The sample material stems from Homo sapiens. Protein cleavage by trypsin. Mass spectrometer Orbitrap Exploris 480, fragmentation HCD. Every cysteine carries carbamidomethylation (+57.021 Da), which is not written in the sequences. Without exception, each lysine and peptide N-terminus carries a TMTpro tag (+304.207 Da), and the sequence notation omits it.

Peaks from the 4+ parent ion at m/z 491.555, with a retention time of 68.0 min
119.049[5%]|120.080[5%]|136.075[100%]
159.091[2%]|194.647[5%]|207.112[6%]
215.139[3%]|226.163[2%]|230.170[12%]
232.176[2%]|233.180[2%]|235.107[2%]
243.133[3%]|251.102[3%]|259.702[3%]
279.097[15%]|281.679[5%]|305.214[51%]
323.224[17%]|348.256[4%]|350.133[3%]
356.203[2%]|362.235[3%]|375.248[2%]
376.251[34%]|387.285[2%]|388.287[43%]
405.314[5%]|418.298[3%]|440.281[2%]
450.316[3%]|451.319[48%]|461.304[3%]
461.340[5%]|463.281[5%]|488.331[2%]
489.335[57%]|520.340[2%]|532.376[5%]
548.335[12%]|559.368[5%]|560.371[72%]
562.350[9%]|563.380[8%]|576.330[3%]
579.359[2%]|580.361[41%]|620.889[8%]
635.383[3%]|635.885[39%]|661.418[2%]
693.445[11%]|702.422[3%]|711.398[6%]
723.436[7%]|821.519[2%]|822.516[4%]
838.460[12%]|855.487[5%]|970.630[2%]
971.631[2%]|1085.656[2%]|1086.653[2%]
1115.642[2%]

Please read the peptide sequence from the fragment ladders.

With m/z 491.555 and charge 4+, the precursor has a neutral mass of 1962.191 Da.

Series: y; read from: C-terminus; start: water plus a proton (19.018):
y1 451.319: +432.301 = K(+304.21)
y2 580.361: +129.042 = E
y3 693.445: +113.084 = L/I
MH+ exceeds the last y ion by 1269.75, corresponding to a stretch that the mass alone does not identify

Series: b; read from: N-terminus; start: a proton (1.007):
b1 376.251: +375.244 = A with the terminal +304.21
b2 489.335: +113.084 = L/I
b3 560.371: +71.036 = A
b4 723.436: +163.065 = Y
b5 838.460: +115.024 = D

b 838.460 plus y 693.445 differs from the neutral mass plus two protons by 432.30 = K(+304.21)

The matching sequence is ALAYDKLEK, which has a calculated mass of 1962.197 Da. The masses do not tell L from I, so that choice is not read from the ladders.

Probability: 99%
Peaks accounted for: 136.075 Y immonium | 560.371 b3 | 489.335 b2 | 305.214 tag ion | 451.319 y1 | 580.361 y2 | 635.885 b6 2+ | 376.251 b1 | 279.097 int. YD | 548.335 int. DK | 838.460 b5 | 693.445 y3 | 562.350 y2-H2O | 563.380 y4 2+ | 620.889 y5 2+ | 723.436 b4 | 711.398 int. YDK | 207.112 int. AY-CO | 532.376 a3 | 281.679 y2-H2O 2+ | 461.340 a2 | 348.256 a1 | 215.139 int. LE-CO | 350.133 int. AYD | 251.102 int. YD-CO | 243.133 int. LE | 702.422 y6 2+ | 235.107 int. AY | 520.340 int. DK-CO | 226.163 y1 2+ | 661.418 int. DKL